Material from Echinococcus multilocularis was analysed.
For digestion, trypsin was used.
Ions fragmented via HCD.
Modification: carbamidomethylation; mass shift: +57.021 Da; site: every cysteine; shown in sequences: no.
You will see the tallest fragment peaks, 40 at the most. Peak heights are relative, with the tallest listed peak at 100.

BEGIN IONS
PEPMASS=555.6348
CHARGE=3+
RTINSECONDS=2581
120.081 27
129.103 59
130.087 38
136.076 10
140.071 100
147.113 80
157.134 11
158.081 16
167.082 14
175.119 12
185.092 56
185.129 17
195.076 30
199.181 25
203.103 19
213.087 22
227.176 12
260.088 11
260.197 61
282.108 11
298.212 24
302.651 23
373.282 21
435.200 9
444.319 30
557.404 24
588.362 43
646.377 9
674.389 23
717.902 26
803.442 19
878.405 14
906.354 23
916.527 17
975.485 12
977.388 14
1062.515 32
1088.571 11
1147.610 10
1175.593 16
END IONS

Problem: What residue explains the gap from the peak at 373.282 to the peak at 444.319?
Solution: The two peaks differ by 71.037; this matches alanine (A), residue mass 71.037.

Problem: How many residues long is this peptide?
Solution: 15 residues long.

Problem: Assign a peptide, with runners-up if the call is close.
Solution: ETSGDYRDALLALLK - almost certain, 99%

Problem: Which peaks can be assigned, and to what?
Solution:
- y1-H2O, 129.10
- y1-NH3, 130.09
- immonium Y, 136.08
- y1, 147.11
- internal-AL-CO, 157.13
- internal-AL, 185.13
- internal-LL-CO, 199.18
- a2, 203.10
- b2-H2O, 213.09
- internal-LL, 227.18
- internal-SGD, 260.09
- y2, 260.20
- internal-ALL, 298.21
- y3, 373.28
- internal-DYR, 435.20
- y4, 444.32
- y5, 557.40
- y10++, 588.36
- y12++, 674.39
- y13++, 717.90
- b8-H2O, 906.35

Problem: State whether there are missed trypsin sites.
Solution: 1, C-terminal to R7.

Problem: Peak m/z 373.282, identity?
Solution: m/z 373.282 = y3; the last 3 residues (LLK), charge 1+.